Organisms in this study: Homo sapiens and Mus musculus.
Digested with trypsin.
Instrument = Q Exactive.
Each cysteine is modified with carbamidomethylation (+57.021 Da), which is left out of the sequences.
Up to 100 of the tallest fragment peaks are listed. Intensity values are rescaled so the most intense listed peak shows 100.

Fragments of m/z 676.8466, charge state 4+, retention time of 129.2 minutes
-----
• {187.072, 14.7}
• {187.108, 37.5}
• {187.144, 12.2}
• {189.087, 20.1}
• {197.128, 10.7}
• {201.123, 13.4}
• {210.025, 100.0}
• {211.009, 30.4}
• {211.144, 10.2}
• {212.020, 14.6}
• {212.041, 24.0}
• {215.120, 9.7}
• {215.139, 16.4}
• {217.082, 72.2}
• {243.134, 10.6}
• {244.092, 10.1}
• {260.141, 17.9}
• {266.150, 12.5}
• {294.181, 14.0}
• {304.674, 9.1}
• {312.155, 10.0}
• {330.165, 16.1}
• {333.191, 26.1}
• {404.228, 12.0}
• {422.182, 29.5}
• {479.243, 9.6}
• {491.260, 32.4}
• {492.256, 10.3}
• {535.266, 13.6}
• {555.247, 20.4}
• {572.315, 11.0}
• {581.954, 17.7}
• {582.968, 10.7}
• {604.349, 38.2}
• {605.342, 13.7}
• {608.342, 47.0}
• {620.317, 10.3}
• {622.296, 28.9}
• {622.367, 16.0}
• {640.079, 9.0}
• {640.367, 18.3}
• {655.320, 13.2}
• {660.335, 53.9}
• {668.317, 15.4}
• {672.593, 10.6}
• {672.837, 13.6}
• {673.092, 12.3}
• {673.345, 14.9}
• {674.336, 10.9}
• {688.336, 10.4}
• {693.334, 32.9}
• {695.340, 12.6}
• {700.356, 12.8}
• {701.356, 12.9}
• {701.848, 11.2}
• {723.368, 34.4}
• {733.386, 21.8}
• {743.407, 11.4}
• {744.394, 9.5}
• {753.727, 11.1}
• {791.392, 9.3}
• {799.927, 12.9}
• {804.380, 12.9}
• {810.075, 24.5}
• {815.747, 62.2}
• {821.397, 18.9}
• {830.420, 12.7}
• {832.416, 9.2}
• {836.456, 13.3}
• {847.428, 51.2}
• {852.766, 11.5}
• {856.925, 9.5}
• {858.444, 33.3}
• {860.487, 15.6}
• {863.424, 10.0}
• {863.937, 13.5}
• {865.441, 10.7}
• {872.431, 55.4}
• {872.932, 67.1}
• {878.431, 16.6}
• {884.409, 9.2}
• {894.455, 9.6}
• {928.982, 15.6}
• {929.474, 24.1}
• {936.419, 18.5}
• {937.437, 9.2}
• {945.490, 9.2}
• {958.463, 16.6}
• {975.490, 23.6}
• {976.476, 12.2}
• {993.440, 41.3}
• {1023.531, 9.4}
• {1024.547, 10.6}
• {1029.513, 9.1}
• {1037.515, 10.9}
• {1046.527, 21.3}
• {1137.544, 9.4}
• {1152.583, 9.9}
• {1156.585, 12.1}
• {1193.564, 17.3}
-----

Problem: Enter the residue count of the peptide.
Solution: Residue count: 23.

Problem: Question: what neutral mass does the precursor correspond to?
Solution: (m/z − 1.00728) × 4 = 2703.357 Da.

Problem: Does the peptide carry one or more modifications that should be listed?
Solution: No, nothing to report.

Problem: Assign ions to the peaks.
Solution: y2 (333.191), y3 (404.228), y4 (491.260), y5 (604.349), y6 (733.386), y7 (847.428), y8 (975.490), y9 (1046.527), y14²⁺ (830.420), y15²⁺ (894.455), y19³⁺ (753.727), y21³⁺ (815.747), y22³⁺ (858.444), b2 (260.141), b6 (688.336), b15²⁺ (865.441), b16²⁺ (929.474), b21³⁺ (791.392), y8-NH3 (958.463), y8-H2O²⁺ (479.243), y9-NH3 (1029.513), y10-H2O (1156.585), b15-NH3²⁺ (856.925), a6 (660.335), prec-NH3⁴⁺ (672.593), int. ELS-H2O (312.155), int. ELS (330.165)

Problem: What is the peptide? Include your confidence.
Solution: MKGELEQTKDKLEQAQNELSAWK (prob. 99%)

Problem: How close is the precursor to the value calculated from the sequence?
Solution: Referenced to the computed m/z of 676.8457, the error is +1.3 ppm.

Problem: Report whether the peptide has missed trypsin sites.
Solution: The peptide has 3, after K2, K9 and K11.

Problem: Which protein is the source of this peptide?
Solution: Pre-mRNA-splicing regulator WTAP (WTAP, Q15007, Homo sapiens), residues 124 to 146; the same sequence is also encoded elsewhere (other genes: 1).

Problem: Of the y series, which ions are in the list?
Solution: y2, y3, y4, y5, y6, y7, y8, y9, y14, y15, y19, y21 and y22.